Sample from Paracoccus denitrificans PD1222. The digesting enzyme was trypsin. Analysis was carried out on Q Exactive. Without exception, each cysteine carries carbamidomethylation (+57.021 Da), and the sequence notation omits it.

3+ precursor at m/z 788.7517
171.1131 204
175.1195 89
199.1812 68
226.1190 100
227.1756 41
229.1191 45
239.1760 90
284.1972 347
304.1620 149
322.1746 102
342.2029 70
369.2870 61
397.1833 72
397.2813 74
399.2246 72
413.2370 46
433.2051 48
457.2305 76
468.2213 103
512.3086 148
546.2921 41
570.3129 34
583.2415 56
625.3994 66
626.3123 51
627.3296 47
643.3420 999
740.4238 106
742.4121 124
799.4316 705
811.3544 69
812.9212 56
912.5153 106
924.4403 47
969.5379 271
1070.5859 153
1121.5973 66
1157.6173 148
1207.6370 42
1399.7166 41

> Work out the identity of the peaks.
175.1195 y1, 304.1620 y2, 433.2051 y3, 546.2921 y4, 643.3420 y5, 322.1746 y5²⁺, 742.4121 y6, 799.4316 y7, 912.5153 y8, 969.5379 y9, 1070.5859 y10, 1157.6173 y11, 1399.7166 y14, 812.9212 y16²⁺, 171.1131 b2, 284.1972 b3, 397.2813 b4, 512.3086 b5, 625.3994 b6, 740.4238 b7, 1207.6370 b12, 626.3123 y5-NH3, 570.3129 y11-H2O²⁺, 369.2870 a4, 199.1812 int. II-CO, 226.1190 int. PQ, 227.1756 int. II, 229.1191 int. ID, 342.2029 int. IID, 397.1833 int. PQGN, 413.2370 int. AIID, 457.2305 int. IDLD, 468.2213 int. PQGNA

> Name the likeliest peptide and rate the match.
VAIIDLDPQGNASTGLGVPLEER
Probability correct: 0.99
Not ruled out: none

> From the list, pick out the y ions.
y1, y2, y3, y4, y5, y6, y7, y8, y9, y10, y11, y14 and y16.